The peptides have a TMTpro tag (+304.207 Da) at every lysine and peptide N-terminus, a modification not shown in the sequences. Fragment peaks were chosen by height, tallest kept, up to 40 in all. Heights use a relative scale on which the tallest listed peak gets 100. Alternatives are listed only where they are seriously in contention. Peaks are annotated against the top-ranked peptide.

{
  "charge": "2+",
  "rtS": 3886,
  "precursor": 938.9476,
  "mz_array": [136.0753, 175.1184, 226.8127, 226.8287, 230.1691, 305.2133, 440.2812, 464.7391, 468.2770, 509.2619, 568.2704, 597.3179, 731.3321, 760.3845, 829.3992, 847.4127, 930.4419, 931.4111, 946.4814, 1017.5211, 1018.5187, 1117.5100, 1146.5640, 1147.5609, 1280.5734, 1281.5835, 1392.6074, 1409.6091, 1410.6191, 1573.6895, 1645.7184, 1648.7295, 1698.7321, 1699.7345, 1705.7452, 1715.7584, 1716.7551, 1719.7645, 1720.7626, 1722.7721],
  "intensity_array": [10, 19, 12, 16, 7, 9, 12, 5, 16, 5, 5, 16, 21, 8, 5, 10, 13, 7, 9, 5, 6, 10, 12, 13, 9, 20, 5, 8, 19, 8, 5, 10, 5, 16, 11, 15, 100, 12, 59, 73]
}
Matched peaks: 175.1184 is y1 | 568.2704 is y4 | 731.3321 is y5 | 931.4111 is y7 | 1117.5100 is y9 | 1280.5734 is y10 | 1409.6091 is y11 | 468.2770 is b1 | 597.3179 is b2 | 760.3845 is b3 | 847.4127 is b4 | 946.4814 is b5 | 1017.5211 is b6 | 1146.5640 is b7 | 829.3992 is b4-H2O | 440.2812 is a1 | 930.4419 is precursor-NH3++ | 136.0753 is immonium Y | 305.2133 is cleaved tag | 1018.5187 is b6 M+1 | 1147.5609 is b7 M+1
Peptide call: YEYSVAEYYTER (confident, 99%)
Bonds covered: 9 of 11
Precursor neutral mass: 1875.881 Da

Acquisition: The protein sample was treated with trypsin for digestion. Which instrument? Orbitrap Fusion Lumos.